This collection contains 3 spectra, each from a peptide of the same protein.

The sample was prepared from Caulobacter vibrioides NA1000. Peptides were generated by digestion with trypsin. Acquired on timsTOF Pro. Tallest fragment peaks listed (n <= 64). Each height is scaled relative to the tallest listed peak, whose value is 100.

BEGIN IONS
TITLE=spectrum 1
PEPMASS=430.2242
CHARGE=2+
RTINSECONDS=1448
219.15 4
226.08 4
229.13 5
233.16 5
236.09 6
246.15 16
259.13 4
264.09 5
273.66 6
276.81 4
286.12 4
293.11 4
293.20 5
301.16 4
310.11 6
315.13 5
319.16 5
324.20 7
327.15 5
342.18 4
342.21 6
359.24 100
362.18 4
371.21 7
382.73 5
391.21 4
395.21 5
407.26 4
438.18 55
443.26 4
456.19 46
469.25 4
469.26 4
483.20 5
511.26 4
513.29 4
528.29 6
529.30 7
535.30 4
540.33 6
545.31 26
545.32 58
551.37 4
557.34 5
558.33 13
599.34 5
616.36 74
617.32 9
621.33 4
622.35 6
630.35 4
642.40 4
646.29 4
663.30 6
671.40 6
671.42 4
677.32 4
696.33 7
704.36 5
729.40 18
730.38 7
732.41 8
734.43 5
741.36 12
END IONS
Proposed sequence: ENAWLAR, probability 95%
Peak identities: b2-H2O+ (226.08); y2-NH3+ (229.13); y2+ (246.15); b3+ (315.13); y3-NH3+ (342.21); y3+ (359.24); int. AWL (371.21); b4-H2O+ (483.20); y4-NH3+ (528.29); y4+ (545.32); y5+ (616.36)

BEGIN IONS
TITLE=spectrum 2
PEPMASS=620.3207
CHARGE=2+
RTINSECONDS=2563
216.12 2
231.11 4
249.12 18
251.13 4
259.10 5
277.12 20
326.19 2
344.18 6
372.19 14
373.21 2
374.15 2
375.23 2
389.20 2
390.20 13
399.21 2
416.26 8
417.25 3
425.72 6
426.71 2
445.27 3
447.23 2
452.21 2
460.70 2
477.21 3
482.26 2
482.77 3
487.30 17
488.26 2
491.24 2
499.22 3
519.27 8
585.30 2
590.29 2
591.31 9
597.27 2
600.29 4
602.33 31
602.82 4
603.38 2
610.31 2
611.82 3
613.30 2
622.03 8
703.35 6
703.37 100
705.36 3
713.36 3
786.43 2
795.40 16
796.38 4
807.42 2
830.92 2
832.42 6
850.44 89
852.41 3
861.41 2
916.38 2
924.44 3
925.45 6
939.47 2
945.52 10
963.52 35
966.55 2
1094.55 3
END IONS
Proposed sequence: EFLFTDAQLR, probability 99%
Peak identities: a2+ (249.12); b2-H2O+ (259.10); b2+ (277.12); b3-H2O+ (372.19); b3+ (390.20); y3+ (416.26); y7++ (425.72); y8++ (482.26); y4+ (487.30); b4-H2O+ (519.27); y5-NH3+ (585.30); y5+ (602.33); y6+ (703.37); y7-H2O+ (832.42); y7+ (850.44); y8-H2O+ (945.52); y8+ (963.52)
Further peaks fit a co-eluting peptide: FGLEGFSESLR, 2+, precursor 621.31. Ions: y3+ (375.23); y5+ (591.31); y7+ (795.40); y8+ (924.44); y10+ (1094.55)

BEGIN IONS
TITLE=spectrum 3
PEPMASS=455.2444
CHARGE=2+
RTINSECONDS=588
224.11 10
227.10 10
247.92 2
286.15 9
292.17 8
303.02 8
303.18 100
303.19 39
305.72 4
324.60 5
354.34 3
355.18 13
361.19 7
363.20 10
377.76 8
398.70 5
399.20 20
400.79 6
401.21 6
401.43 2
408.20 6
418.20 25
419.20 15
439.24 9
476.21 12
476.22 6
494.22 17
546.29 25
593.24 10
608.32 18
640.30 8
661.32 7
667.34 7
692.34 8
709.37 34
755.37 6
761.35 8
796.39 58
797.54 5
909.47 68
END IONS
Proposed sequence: LSYKDQR, probability 99%
Peak identities: y2-NH3+ (286.15); y2+ (303.18); y5++ (355.18); y6++ (398.70); y3+ (418.20); int. SYKD (494.22); y4+ (546.29); y5-NH3+ (692.34); y5+ (709.37); y6+ (796.39); precursor+ (909.47)

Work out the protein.
ATP-binding protein Uup (uup, Q45978).

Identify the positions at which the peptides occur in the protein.
ENAWLAR (230-236), EFLFTDAQLR (392-401), LSYKDQR (533-539).

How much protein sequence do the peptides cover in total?
The protein has 608 residues and they cover 24 of them (4%).